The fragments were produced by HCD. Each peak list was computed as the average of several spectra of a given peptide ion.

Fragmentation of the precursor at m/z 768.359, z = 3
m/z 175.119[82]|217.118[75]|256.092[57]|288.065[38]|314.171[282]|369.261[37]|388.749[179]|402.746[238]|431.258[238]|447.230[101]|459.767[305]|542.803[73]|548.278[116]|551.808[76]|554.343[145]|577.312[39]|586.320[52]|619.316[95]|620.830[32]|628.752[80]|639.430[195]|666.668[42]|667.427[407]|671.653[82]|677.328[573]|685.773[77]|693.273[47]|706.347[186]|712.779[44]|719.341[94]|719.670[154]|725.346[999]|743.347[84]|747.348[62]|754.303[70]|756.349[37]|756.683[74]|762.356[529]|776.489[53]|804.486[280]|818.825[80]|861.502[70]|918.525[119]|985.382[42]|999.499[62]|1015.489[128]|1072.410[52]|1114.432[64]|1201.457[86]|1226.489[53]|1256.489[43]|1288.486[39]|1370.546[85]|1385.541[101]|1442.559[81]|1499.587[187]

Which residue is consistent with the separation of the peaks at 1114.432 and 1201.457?
The difference is 87.025, which corresponds to serine (S), residue mass 87.032.

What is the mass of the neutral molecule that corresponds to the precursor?
2302.055 Da, i.e. (m/z − 1.00728) × 3.

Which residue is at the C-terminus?
R, that is, arginine.

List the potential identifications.
1. RVLGQLHGGPSSC[+305.0682]SATGTNR | 0.99

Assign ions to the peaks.
* 175.12 = y_1
* 369.26 = b_3
* 402.75 = b_7^2
* 431.26 = b_8^2
* 447.23 = y_4
* 459.77 = b_9^2
* 542.80 = b_11-H2O^2
* 548.28 = y_5
* 551.81 = b_11^2
* 554.34 = b_5
* 586.32 = b_12-H2O^2
* 619.32 = y_6
* 639.43 = a_6
* 667.43 = b_6
* 693.27 = y_11^2
* 706.35 = y_7
* 712.78 = y_12-H2O^2
* 762.36 = p-H2O^3
* 776.49 = a_7
* 804.49 = b_7
* 818.83 = y_14^2
* 861.50 = b_8
* 918.53 = b_9
* 1114.43 = y_8
* 1201.46 = y_9
* 1288.49 = y_10
* 1385.54 = y_11
* 1442.56 = y_12
* 1499.59 = y_13

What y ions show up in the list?
y1, y4, y5, y6, y7, y8, y9, y10, y11, y12, y13 and y14.

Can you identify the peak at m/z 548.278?
m/z 548.278 represents y_5, namely the last 5 residues (TGTNR), charge 1+.